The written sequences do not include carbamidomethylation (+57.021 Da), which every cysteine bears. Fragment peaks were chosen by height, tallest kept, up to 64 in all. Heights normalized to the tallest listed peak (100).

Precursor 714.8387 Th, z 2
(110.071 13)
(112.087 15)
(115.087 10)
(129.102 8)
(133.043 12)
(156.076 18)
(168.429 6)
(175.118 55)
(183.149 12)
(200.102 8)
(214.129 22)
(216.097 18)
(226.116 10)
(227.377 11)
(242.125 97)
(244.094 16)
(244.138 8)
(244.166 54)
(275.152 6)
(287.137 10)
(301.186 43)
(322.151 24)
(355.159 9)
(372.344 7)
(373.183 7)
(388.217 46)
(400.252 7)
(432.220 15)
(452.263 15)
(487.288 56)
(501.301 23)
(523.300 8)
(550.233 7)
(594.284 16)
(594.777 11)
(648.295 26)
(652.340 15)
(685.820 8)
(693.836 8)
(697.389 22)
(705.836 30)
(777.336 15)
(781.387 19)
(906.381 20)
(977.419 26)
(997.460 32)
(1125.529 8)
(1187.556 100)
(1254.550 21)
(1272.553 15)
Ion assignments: 175.118 is y1 +R, 432.220 is y3 +QE, 648.295 is y5 +SE, 777.336 is y6 +E, 906.381 is y7 +E, 977.419 is y8 +A, 1187.556 is y10 +PL, 594.284 is y10++, 242.125 is b2 +(fo)-GR, 452.263 is b4 +PL, 523.300 is b5 +A, 652.340 is b6 +E, 781.387 is b7 +E, 997.460 is b9 +SE, 1125.529 is b10 +Q, 1254.550 is b11 +E, 287.137 is y2-NH3, 322.151 is b3-NH3, 214.129 is a2, 705.836 is prec-H2O++, 112.087 is immonium R-NH3
Rank 1: (fo)-GRPLAEESEQER
ID confidence: leaning, 80%
Neutral mass: 1427.663 Da

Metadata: Material from Homo sapiens was analysed. Sample details: strain: ARPE-19; material: late endosomes; genotype: wild type. The proteins were cleaved with trypsin. The instrument was Q Exactive HF.